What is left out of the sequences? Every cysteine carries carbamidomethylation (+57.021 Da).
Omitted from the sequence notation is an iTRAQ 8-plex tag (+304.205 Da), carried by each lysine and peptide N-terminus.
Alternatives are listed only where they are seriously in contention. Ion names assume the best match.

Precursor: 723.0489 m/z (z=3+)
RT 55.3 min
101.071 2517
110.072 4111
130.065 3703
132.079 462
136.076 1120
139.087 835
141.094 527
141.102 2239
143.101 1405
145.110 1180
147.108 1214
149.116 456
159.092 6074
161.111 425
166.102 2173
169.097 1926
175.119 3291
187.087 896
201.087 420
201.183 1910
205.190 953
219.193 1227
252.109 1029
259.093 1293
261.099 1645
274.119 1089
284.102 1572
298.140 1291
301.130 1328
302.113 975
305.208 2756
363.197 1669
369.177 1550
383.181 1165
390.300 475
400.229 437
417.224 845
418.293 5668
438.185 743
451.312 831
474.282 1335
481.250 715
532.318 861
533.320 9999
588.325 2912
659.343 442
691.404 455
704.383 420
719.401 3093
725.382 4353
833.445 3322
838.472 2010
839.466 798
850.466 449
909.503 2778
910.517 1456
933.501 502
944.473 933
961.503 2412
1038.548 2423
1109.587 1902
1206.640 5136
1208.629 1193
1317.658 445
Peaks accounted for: {"y1 +R": 175.119, "y3 +WI": 474.282, "y4 +N": 588.325, "y5 +H": 725.382, "y5++": 363.197, "y6 +I": 838.472, "y7 +A": 909.503, "y8 +E": 1038.548, "y9 +A": 1109.587, "y10 +P": 1206.640, "b1 +I": 418.293, "b4 +NWD": 833.445, "b5 +Q": 961.503, "y11-NH3": 1317.658, "y11-NH3++": 659.343, "b5-NH3": 944.473, "a1": 390.300, "int. PA-CO": 141.102, "int. PA": 169.097, "int. AE": 201.087, "int. HN": 252.109, "int. WD-CO": 274.119, "int. PAE": 298.140, "int. NW": 301.130, "int. WD": 302.113, "int. PAEA": 369.177, "int. HNW": 438.185, "imm Q": 101.071, "imm H": 110.072, "imm W": 159.092}
Peptide call: INWDQPAEAIHNWIR
Posterior probability: 0.99
Also possible: n/a
Mods: only the fixed ones
Formula: C92[13C]7H147N28[15N]O26
Explained intensity: 58%
Backbone bonds with an ion: 11 of 14
Residues the ladder does not order: N2-D4, W13-I14

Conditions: Protein cleavage by trypsin. MS used: Q Exactive.